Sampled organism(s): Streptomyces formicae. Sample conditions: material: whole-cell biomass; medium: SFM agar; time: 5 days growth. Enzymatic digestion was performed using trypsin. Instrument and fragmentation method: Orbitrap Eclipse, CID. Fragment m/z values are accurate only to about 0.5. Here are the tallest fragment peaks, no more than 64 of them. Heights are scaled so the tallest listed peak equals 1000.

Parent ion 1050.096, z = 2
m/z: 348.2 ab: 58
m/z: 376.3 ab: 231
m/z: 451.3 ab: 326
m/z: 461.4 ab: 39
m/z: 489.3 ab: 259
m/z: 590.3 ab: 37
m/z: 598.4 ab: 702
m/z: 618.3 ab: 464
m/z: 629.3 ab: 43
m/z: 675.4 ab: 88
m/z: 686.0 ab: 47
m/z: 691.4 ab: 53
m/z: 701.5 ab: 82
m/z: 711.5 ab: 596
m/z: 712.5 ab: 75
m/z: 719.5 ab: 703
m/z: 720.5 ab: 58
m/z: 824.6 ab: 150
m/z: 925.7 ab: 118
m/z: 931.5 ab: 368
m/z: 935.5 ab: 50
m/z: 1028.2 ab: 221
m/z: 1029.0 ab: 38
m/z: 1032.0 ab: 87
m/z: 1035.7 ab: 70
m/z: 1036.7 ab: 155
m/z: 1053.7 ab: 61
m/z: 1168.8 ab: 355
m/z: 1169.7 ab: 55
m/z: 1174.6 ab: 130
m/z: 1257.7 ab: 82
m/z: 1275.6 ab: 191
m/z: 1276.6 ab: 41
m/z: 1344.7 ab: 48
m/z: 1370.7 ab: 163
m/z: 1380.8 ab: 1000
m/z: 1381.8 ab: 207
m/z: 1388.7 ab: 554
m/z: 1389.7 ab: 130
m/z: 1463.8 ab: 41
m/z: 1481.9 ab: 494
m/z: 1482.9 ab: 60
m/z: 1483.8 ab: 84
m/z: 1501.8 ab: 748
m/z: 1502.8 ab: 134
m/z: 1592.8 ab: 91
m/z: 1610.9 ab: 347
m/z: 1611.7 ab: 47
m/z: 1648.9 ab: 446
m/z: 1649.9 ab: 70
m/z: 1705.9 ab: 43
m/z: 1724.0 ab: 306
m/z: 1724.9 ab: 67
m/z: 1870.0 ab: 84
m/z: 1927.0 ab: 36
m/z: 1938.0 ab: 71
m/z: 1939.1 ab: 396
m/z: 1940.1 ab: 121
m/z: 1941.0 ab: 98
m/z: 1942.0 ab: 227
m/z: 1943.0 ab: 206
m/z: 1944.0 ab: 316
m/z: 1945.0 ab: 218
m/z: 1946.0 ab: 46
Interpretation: [+304.2071]-AIETPDDQTIIFK[+304.2071]
Certainty: confident
Calculated monoisotopic mass: 2098.1807 Da; Protein match: Oligopeptide ABC transporter, periplasmic oligopeptide-binding protein OppA (KY5_5630, A0A291QGG7); Residues: 187-199; Species: Streptomyces formicae; Order not shown by the fragments: P5-D6
Matched peaks:
m/z: 348.2 ab: 58 ion: a1
m/z: 376.3 ab: 231 ion: b1
m/z: 451.3 ab: 326 ion: y1
m/z: 461.4 ab: 39 ion: a2
m/z: 489.3 ab: 259 ion: b2
m/z: 590.3 ab: 37 ion: a3
m/z: 598.4 ab: 702 ion: y2
m/z: 618.3 ab: 464 ion: b3
m/z: 629.3 ab: 43 ion: ?
m/z: 675.4 ab: 88 ion: ?
m/z: 686.0 ab: 47 ion: ?
m/z: 691.4 ab: 53 ion: a4
m/z: 701.5 ab: 82 ion: b4-H2O
m/z: 711.5 ab: 596 ion: y3
m/z: 712.5 ab: 75 ion: y3 M+1
m/z: 719.5 ab: 703 ion: b4
m/z: 720.5 ab: 58 ion: b4 M+1
m/z: 824.6 ab: 150 ion: y4
m/z: 925.7 ab: 118 ion: y5
m/z: 931.5 ab: 368 ion: b6
m/z: 935.5 ab: 50 ion: ?
m/z: 1028.2 ab: 221 ion: ?
m/z: 1029.0 ab: 38 ion: ?
m/z: 1032.0 ab: 87 ion: ?
m/z: 1035.7 ab: 70 ion: y6-H2O
m/z: 1036.7 ab: 155 ion: y6-NH3
m/z: 1053.7 ab: 61 ion: y6
m/z: 1168.8 ab: 355 ion: y7
m/z: 1169.7 ab: 55 ion: y7 M+1
m/z: 1174.6 ab: 130 ion: b8
m/z: 1257.7 ab: 82 ion: b9-H2O
m/z: 1275.6 ab: 191 ion: b9
m/z: 1276.6 ab: 41 ion: b9 M+1
m/z: 1344.7 ab: 48 ion: ?
m/z: 1370.7 ab: 163 ion: b10-H2O
m/z: 1380.8 ab: 1000 ion: y9
m/z: 1381.8 ab: 207 ion: y9 M+1
m/z: 1388.7 ab: 554 ion: b10
m/z: 1389.7 ab: 130 ion: b10 M+1
m/z: 1463.8 ab: 41 ion: y10-H2O
m/z: 1481.9 ab: 494 ion: y10
m/z: 1482.9 ab: 60 ion: y10 M+1
m/z: 1483.8 ab: 84 ion: b11-H2O
m/z: 1501.8 ab: 748 ion: b11
m/z: 1502.8 ab: 134 ion: b11 M+1
m/z: 1592.8 ab: 91 ion: y11-H2O
m/z: 1610.9 ab: 347 ion: y11
m/z: 1611.7 ab: 47 ion: y11 M+1
m/z: 1648.9 ab: 446 ion: b12
m/z: 1649.9 ab: 70 ion: b12 M+1
m/z: 1705.9 ab: 43 ion: y12-H2O
m/z: 1724.0 ab: 306 ion: y12
m/z: 1724.9 ab: 67 ion: y12 M+1
m/z: 1870.0 ab: 84 ion: ?
m/z: 1927.0 ab: 36 ion: ?
m/z: 1938.0 ab: 71 ion: ?
m/z: 1939.1 ab: 396 ion: ?
m/z: 1940.1 ab: 121 ion: ?
m/z: 1941.0 ab: 98 ion: ?
m/z: 1942.0 ab: 227 ion: ?
m/z: 1943.0 ab: 206 ion: ?
m/z: 1944.0 ab: 316 ion: ?
m/z: 1945.0 ab: 218 ion: ?
m/z: 1946.0 ab: 46 ion: ?